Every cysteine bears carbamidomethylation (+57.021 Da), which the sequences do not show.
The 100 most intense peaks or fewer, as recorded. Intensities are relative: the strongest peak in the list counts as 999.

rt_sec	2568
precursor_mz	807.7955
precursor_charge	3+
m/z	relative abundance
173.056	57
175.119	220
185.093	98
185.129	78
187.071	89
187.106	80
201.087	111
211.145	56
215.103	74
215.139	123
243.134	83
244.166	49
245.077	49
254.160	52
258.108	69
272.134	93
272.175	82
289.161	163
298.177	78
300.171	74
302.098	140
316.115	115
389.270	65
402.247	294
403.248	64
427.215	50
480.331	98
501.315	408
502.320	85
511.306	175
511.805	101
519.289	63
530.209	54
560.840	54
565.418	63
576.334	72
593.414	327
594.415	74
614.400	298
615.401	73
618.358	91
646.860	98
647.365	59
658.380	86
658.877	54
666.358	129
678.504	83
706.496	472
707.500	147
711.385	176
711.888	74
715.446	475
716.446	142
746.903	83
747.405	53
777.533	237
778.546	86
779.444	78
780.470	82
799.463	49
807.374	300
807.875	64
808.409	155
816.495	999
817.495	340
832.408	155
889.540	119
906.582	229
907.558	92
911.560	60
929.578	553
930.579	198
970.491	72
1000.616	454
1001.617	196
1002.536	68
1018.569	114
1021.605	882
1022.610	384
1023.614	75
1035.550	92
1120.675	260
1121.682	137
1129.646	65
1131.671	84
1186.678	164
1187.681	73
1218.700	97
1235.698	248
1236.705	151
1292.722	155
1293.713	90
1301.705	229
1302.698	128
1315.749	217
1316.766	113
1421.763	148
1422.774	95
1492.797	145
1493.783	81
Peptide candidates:
#1 RPLLIIAEDVDGEALTTLVLNR | high
Modified residues: none
Explained intensity: 79%
Cleavages seen: 19 of 21
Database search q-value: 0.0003
Precursor neutral mass: 2420.365 Da
Order taken from the database: R1-P2
Assigned peaks: 173.056 (int. DG), 175.119 (y1), 185.129 (int. IA), 187.071 (int. GE), 187.106 (int. DV-CO), 201.087 (int. AE), 211.145 (int. PL), 215.103 (int. DV), 215.139 (int. LT), 245.077 (int. ED), 254.160 (b2), 258.108 (int. GEA), 272.134 (y2-NH3), 289.161 (y2), 302.098 (int. DGE), 316.115 (int. AED), 389.270 (b7 2+), 402.247 (y3), 403.248 (y3 iso1), 480.331 (b4), 501.315 (y4), 502.320 (y4 iso1), 511.306 (b9 2+), 511.805 (b9 2+ iso1), 560.840 (b10 2+), 565.418 (a5), 593.414 (b5), 594.415 (b5 iso1), 614.400 (y5), 615.401 (y5 iso1), 618.358 (b11 2+), 646.860 (b12 2+), 647.365 (b12 2+ iso1), 678.504 (a6), 706.496 (b6), 707.500 (b6 iso1), 711.385 (b13 2+), 711.888 (b13 2+ iso1), 715.446 (y6), 716.446 (y6 iso1), 746.903 (b14 2+), 747.405 (b14 2+ iso1), 777.533 (b7), 799.463 (y7-NH3), 816.495 (y7), 817.495 (y7 iso1), 906.582 (b8), 911.560 (y8-H2O), 929.578 (y8), 930.579 (y8 iso1), 1000.616 (y9), 1001.617 (y9 iso1), 1021.605 (b9), 1022.610 (b9 iso1), 1023.614 (b9 iso2), 1120.675 (b10), 1121.682 (b10 iso1), 1186.678 (y11), 1187.681 (y11 iso1), 1235.698 (b11), 1236.705 (b11 iso1), 1292.722 (b12), 1301.705 (y12), 1302.698 (y12 iso1), 1421.763 (b13), 1422.774 (b13 iso1), 1492.797 (b14)

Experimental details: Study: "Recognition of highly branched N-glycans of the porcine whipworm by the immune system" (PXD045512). The sample comes from Trichuris suis. Enzyme used for proteolysis: trypsin. The instrument was Q Exactive.